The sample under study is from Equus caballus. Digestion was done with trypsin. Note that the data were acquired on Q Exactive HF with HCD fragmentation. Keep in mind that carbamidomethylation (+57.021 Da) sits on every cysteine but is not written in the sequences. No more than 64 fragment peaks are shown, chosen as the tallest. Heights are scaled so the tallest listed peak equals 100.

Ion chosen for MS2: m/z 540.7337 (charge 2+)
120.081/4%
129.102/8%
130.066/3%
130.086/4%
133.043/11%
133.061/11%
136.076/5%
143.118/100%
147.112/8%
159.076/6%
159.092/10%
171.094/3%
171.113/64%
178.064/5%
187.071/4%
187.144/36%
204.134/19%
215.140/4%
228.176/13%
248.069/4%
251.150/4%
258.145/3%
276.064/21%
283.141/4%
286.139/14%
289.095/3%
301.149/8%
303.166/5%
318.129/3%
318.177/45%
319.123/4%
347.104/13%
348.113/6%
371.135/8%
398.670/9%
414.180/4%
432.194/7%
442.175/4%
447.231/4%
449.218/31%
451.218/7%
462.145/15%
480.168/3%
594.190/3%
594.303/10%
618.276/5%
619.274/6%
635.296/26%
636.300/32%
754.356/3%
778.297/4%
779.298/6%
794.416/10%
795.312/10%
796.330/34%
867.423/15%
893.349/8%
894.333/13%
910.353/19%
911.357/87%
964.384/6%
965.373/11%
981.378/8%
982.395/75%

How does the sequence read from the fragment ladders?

For precursor m/z 540.7337 and charge 2+: neutral mass 1079.453 Da.

Here is the y series, read from the C-terminus and starting from water plus a proton (19.018):
y1 147.112: +128.094 = K
y2 204.134: +57.022 = G
y3 318.177: +114.043 = N
y4 449.218: +131.041 = M
y5 635.296: +186.078 = W
y7 910.353: +275.057 = perhaps C(+57.02) + D (order unknown)
From the last y ion up to MH+: 170.11 = perhaps A + V, or G + L/I (order unknown)

Reading from the N-terminal end, the b series starts at a proton (1.007):
b2 171.113: +170.106 = perhaps A + V, or G + L/I (order unknown)
b3 286.139: +115.026 = D

From b 286.139, y 635.296 and the neutral mass: 160.03 = C(+57.02)

These singly charged ions give only part of the sequence: [170.106 Da]DCWMNGK.

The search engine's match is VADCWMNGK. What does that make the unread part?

170.106: VA, 170.106 by calculation
Its calculated mass is 1079.453 Da, and the precursor gives 1079.453.

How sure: 99%
Peak identities: 147.112 is y1; 204.134 is y2; 318.177 is y3; 449.218 is y4; 635.296 is y5; 910.353 is y7; 171.113 is b2; 286.139 is b3; 129.102 is y1-H2O; 130.086 is y1-NH3; 301.149 is y3-NH3; 432.194 is y4-NH3; 618.276 is y5-NH3; 778.297 is y6-NH3; 143.118 is a2; 258.145 is a3; 159.076 is int. AD-CO; 187.071 is int. AD; 248.069 is int. DC-CO; 276.064 is int. DC; 318.129 is int. WM; 347.104 is int. ADC; 462.145 is int. DCW; 133.043 is imm. C(cam); 159.092 is imm. W